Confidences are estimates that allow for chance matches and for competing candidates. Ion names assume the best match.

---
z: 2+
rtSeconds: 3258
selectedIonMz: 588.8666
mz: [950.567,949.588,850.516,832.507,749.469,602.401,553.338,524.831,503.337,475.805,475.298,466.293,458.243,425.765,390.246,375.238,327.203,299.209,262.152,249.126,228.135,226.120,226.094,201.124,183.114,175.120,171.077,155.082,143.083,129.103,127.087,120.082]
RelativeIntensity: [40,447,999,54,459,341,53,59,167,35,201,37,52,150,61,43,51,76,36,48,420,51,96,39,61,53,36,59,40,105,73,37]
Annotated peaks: 175.120 is y1 +R, 262.152 is y2 +S, 390.246 is y3 +K, 503.337 is y4 +I, 602.401 is y5 +V, 749.469 is y6 +F, 375.238 is y6^2, 850.516 is y7 +T, 425.765 is y7^2, 949.588 is y8 +V, 475.298 is y8^2, 524.831 is y9^2 +V, 553.338 is y10^2 +G, 228.135 is b3 +AGV, 327.203 is b4 +V, 832.507 is y7-H2O, 466.293 is y8-H2O^2, 299.209 is a4, 183.114 is int. VT-H2O, 201.124 is int. VT, 249.126 is int. TF, 120.082 is immonium F
Assignment: AGVVTFVIKSR 90%
PTMs: none | Monoisotopic mass: 1175.7026 Da | Protein match: Collagen alpha-3(VI) chain isoform X2 (COL6A3, A0A6J0UD58) | Organism: Pogona vitticeps

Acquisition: The study covers Anolis carolinensis and Pogona vitticeps. Tissue lysed in urea/thiourea/CHAPSO/DTT at 70 °C, homogenized, reduced, alkylated, SP3 bead cleanup, trypsin/LysC digestion, SPE; nano-LC Ultimate 3000 with Orbitrap Exploris 480 and FAIMS. The sample: material: back skin. Proteolytic enzyme: trypsin. Fragmentation was carried out by HCD, with Orbitrap Exploris 480 as the instrument.